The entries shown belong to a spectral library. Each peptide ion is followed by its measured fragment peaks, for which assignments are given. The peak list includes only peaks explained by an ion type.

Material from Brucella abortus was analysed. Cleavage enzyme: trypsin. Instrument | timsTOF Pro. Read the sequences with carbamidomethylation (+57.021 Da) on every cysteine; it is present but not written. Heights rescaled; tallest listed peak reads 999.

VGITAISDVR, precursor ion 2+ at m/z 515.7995
270.183 (26) <b3>
272.159 (82) <internal GIT>
274.189 (121) <y2>
286.176 (21) <internal ITA>
343.199 (28) <internal GITA>
371.232 (53) <b4>
424.259 (47) <b5-H2O>
442.268 (37) <b5>
459.215 (27) <y4-NH3>
476.246 (341) <y4>
537.334 (27) <b6-H2O>
589.324 (148) <y5>
660.365 (360) <y6>
744.398 (41) <y7-NH3>
757.416 (23) <b8>
761.417 (999) <y7>
931.522 (257) <y9>
ID confidence: 99%

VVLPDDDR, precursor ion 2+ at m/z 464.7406
290.147 (214) <y2>
309.129 (66) <y5^2>
405.173 (82) <y3>
520.203 (127) <y4>
600.229 (58) <y5-NH3>
617.255 (999) <y5>
713.306 (30) <y6-NH3>
730.337 (432) <y6>
829.403 (97) <y7>
ID confidence: 99%